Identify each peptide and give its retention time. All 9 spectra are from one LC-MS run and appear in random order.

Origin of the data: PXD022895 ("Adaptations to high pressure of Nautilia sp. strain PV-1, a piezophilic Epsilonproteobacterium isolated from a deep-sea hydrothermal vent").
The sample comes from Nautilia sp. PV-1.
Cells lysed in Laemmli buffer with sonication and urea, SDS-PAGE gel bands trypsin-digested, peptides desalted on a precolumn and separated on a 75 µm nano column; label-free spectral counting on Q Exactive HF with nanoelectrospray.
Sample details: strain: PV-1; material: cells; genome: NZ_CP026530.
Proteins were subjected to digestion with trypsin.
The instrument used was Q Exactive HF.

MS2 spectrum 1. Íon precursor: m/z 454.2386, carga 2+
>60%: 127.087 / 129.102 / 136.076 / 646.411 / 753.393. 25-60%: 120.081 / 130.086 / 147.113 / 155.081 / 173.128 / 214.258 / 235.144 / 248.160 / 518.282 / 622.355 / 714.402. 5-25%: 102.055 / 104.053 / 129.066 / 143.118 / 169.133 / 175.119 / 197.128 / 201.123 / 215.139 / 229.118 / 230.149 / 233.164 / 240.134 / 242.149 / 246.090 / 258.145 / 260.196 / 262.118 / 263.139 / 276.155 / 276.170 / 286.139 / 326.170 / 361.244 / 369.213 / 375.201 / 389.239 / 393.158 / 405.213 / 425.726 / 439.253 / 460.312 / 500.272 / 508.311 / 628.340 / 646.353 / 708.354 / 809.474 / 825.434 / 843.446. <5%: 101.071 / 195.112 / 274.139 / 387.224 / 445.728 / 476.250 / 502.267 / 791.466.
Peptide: GPMNFLTK
Estimated probability: 0.99
Labelled peaks:
m/z 129.102: y1-H2O
m/z 127.087: a2
m/z 753.393: y6
m/z 147.113: y1
m/z 155.081: b2
m/z 120.081: imm F
m/z 622.355: y5
m/z 130.086: y1-NH3
m/z 248.160: y2
m/z 425.726: y7²⁺
m/z 393.158: int MNF
m/z 361.244: y3
m/z 508.311: y4
m/z 375.201: int NFL
m/z 230.149: y2-H2O
m/z 104.053: imm M
m/z 476.250: int NFLT
m/z 445.728: parent-NH3²⁺
tR = 92.0 min

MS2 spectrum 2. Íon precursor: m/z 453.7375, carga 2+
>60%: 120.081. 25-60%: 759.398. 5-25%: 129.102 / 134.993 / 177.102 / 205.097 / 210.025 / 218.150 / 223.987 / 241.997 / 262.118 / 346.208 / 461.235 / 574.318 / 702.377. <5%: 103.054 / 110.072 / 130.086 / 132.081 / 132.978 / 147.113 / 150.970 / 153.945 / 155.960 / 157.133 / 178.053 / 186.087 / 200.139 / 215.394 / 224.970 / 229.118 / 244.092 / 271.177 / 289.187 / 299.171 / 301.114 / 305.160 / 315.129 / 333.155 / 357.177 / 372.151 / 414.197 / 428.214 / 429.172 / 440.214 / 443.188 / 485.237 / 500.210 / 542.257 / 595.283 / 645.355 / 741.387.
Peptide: FGGAIDGAAK
Estimated probability: 0.99
Labelled peaks:
m/z 120.081: imm F
m/z 759.398: y9
m/z 702.377: y8
m/z 205.097: b2
m/z 346.208: y4
m/z 461.235: y5
m/z 177.102: a2
m/z 262.118: b3
m/z 574.318: y6
m/z 218.150: y2
m/z 129.102: y1-H2O
m/z 645.355: y7
m/z 147.113: y1
m/z 305.160: a4
m/z 289.187: y3
m/z 315.129: int DGAA
m/z 244.092: int DGA
m/z 357.177: int GAID
m/z 333.155: b4
m/z 186.087: int GGA
m/z 130.086: y1-NH3
m/z 200.139: y2-H2O
m/z 299.171: int GGAI
m/z 271.177: y3-H2O
m/z 229.118: int ID
m/z 741.387: y9-H2O
tR = 46.4 min

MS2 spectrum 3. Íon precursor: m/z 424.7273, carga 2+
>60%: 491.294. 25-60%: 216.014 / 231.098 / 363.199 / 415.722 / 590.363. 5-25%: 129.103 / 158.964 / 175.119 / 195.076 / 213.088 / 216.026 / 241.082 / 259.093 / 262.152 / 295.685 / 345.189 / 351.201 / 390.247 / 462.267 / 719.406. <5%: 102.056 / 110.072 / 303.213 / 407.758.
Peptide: EEVTSRK
Estimated probability: 0.99
Labelled peaks:
m/z 491.294: y4
m/z 590.363: y5
m/z 415.722: parent-H2O²⁺
m/z 231.098: a2
m/z 390.247: y3
m/z 241.082: b2-H2O
m/z 259.093: b2
m/z 295.685: y5²⁺
m/z 345.189: int TSR
m/z 351.201: y6-H2O²⁺
m/z 719.406: y6
m/z 129.103: y1-H2O
m/z 102.056: a1
m/z 303.213: y2
tR = 16.9 min

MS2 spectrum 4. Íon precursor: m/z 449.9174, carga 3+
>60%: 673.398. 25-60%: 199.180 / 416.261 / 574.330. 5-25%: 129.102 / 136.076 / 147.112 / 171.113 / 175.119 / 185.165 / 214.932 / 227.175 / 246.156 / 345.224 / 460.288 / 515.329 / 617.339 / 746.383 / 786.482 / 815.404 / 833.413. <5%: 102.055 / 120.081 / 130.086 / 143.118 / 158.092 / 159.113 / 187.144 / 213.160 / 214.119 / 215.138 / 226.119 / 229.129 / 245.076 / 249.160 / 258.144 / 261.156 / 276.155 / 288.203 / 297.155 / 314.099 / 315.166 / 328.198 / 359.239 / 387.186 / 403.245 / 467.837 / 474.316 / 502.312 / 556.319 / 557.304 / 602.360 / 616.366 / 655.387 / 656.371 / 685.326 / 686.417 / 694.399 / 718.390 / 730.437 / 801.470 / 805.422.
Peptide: RVFVDESVAVAR
Estimated probability: 0.99
Labelled peaks:
m/z 416.261: y4
m/z 617.339: b5
m/z 175.119: y1
m/z 815.404: b7-H2O
m/z 515.329: y5
m/z 345.224: y3
m/z 833.413: b7
m/z 246.156: y2
m/z 746.383: b6
m/z 602.360: y6
m/z 502.312: b4
m/z 403.245: b3
m/z 229.129: y2-NH3
m/z 102.055: imm E
m/z 258.144: int SVA
m/z 158.092: y1-NH3
m/z 805.422: a7
m/z 474.316: a4
m/z 328.198: y3-NH3
m/z 718.390: a6
m/z 387.186: int ESVA
Looks chimeric with: IIVNTLAR [z=2] - b2 227.175, y3 359.239, y4 460.288, y5 574.330, y6 673.398, y7 786.482
tR = 67.3 min

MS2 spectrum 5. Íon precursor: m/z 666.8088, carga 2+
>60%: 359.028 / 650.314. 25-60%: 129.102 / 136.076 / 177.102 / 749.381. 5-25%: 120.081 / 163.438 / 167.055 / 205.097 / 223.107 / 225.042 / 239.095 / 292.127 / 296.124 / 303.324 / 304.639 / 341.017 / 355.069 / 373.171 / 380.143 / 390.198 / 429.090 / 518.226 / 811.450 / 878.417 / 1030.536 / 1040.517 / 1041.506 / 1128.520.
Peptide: GFSYEVPYNEK
Estimated probability: 0.99
Labelled peaks:
m/z 650.314: y5
m/z 129.102: y1-H2O
m/z 749.381: y6
m/z 177.102: a2
m/z 136.076: imm Y
m/z 120.081: imm F
m/z 205.097: b2
m/z 1128.520: y9
m/z 878.417: y7
m/z 380.143: int SYE
m/z 390.198: y3
m/z 373.171: y3-NH3
m/z 292.127: b3
tR = 84.8 min

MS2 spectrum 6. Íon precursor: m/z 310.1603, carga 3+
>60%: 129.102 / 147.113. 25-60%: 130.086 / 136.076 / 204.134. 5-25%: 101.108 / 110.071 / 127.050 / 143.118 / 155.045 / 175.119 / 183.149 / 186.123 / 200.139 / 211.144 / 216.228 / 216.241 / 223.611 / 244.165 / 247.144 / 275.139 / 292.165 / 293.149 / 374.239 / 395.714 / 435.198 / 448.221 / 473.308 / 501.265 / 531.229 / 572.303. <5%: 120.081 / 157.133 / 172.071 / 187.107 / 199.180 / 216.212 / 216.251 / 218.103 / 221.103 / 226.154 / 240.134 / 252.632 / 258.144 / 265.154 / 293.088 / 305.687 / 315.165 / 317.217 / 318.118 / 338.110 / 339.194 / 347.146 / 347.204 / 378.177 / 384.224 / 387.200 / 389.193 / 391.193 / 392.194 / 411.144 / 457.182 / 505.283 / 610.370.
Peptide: GNM(+15.99)HVGIGK
Estimated probability: 0.99
Labelled peaks:
m/z 129.102: y1-H2O
m/z 147.113: y1
m/z 204.134: y2
m/z 130.086: y1-NH3
m/z 374.239: y4
m/z 186.123: y2-H2O
m/z 110.071: imm H
m/z 473.308: y5
m/z 155.045: b2-NH3
m/z 101.108: imm K
m/z 187.107: y2-NH3
m/z 317.217: y3
m/z 305.687: y6²⁺
m/z 610.370: y6
m/z 172.071: b2
tR = 26.2 min

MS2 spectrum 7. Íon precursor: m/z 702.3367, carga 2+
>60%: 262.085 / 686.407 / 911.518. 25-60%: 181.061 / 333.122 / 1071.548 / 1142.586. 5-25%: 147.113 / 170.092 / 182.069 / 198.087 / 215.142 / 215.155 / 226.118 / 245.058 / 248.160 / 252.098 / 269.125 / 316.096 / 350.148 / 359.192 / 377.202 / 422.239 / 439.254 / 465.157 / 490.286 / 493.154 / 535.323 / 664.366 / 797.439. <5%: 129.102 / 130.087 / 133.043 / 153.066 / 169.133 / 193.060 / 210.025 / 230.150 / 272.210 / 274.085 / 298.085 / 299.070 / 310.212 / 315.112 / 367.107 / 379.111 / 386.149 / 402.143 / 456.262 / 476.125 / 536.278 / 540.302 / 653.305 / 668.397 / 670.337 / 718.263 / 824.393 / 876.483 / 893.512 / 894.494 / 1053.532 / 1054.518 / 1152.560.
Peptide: NM(+15.99)AC(+57.02)PQPVLETK
Estimated probability: 0.99
Labelled peaks:
m/z 911.518: y8
m/z 262.085: b2
m/z 686.407: y6
m/z 333.122: b3
m/z 1142.586: y10
m/z 1071.548: y9
m/z 490.286: y4
m/z 269.125: b3-CH4SO
m/z 248.160: y2
m/z 226.118: int PQ
m/z 493.154: b4
m/z 439.254: int PVLE
m/z 245.058: b2-NH3
m/z 198.087: b2-CH4SO
m/z 359.192: y3-H2O
m/z 422.239: int PQPV
m/z 664.366: int PQPVLE
m/z 377.202: y3
m/z 316.096: b3-NH3
m/z 465.157: a4
m/z 535.323: int PQPVL
m/z 147.113: y1
m/z 797.439: y7-NH3
m/z 133.043: imm C(cam)
m/z 379.111: int M(+15.99)AC(+57.02)
m/z 1053.532: y9-H2O
m/z 129.102: y1-H2O
m/z 315.112: b3-H2O
m/z 386.149: int C(+57.02)PQ
m/z 310.212: int PVL
m/z 670.337: parent-CH4SO²⁺
m/z 893.512: y8-H2O
m/z 540.302: int PVLET
m/z 536.278: y9²⁺
m/z 1054.518: y9-NH3
m/z 456.262: y8²⁺
m/z 718.263: b6
m/z 476.125: b4-NH3
m/z 668.397: y6-H2O
m/z 130.087: y1-NH3
m/z 894.494: y8-NH3
m/z 230.150: y2-H2O
tR = 51.8 min

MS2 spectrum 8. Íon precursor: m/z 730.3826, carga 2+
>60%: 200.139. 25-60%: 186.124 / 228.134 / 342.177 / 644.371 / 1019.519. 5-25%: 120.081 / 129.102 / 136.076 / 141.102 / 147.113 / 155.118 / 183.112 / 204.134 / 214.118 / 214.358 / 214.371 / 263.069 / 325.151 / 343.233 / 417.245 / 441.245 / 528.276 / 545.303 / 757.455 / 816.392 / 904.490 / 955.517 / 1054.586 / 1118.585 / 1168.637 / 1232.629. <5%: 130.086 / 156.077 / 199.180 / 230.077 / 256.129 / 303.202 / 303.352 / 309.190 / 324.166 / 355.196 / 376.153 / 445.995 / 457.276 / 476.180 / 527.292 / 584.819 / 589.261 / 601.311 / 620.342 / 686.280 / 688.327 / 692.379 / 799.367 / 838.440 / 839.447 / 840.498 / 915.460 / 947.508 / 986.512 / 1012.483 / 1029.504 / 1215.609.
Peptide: NINVDM(+15.99)IVQNVGK
Estimated probability: 0.99
Labelled peaks:
m/z 200.139: a2
m/z 228.134: b2
m/z 342.177: b3
m/z 1019.519: y9
m/z 186.124: y2-H2O
m/z 644.371: y6
m/z 204.134: y2
m/z 545.303: y5
m/z 1232.629: y11
m/z 955.517: y9-CH4SO
m/z 1168.637: y11-CH4SO
m/z 129.102: y1-H2O
m/z 417.245: y4
m/z 528.276: y5-NH3
m/z 1118.585: y10
m/z 757.455: y7
m/z 441.245: b4
m/z 1054.586: y10-CH4SO
m/z 816.392: b7
m/z 325.151: b3-NH3
m/z 147.113: y1
m/z 214.118: int NV
m/z 904.490: y8
m/z 263.069: int DM(+15.99)
m/z 130.086: y1-NH3
m/z 476.180: int NVDM(+15.99)
m/z 1215.609: y11-NH3
m/z 303.202: y3
m/z 376.153: int DM(+15.99)I
m/z 324.166: b3-H2O
m/z 799.367: b7-NH3
m/z 840.498: y8-CH4SO
m/z 915.460: b8
m/z 686.280: b6-NH3
tR = 118.8 min

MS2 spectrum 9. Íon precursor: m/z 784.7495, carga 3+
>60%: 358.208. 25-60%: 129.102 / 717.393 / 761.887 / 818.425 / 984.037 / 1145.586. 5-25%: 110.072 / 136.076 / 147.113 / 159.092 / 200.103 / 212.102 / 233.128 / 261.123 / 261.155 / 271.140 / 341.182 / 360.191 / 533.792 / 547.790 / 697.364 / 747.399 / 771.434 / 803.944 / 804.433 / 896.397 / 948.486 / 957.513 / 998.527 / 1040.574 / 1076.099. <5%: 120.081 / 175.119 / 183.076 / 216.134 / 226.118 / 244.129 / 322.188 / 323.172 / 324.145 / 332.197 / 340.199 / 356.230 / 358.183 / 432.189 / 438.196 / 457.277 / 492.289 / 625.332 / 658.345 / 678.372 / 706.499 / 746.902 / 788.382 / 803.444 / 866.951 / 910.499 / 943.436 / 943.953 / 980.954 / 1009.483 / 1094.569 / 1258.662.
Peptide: KSAANSVIWHIGEEIPYVPNK
Estimated probability: 0.99
Labelled peaks:
m/z 358.208: b4
m/z 129.102: y1-H2O
m/z 717.393: y6
m/z 761.887: b14²⁺
m/z 1145.586: y10
m/z 818.425: b15²⁺
m/z 957.513: b9
m/z 110.072: imm H
m/z 212.102: int PN
m/z 547.790: b10²⁺
m/z 261.123: int PY
m/z 261.155: y2
m/z 771.434: b8
m/z 159.092: imm W
m/z 341.182: b4-NH3
m/z 697.364: b13²⁺
m/z 147.113: y1
m/z 136.076: imm Y
m/z 271.140: b6-H2O²⁺
m/z 948.486: b17²⁺
m/z 360.191: int PYV
m/z 233.128: int PY-CO
m/z 244.129: y2-NH3
m/z 457.277: y4
m/z 1094.569: b10
m/z 1258.662: y11
m/z 866.951: b16²⁺
m/z 340.199: b4-H2O
m/z 658.345: b7
m/z 324.145: int WH
m/z 216.134: b2
tR = 126.6 min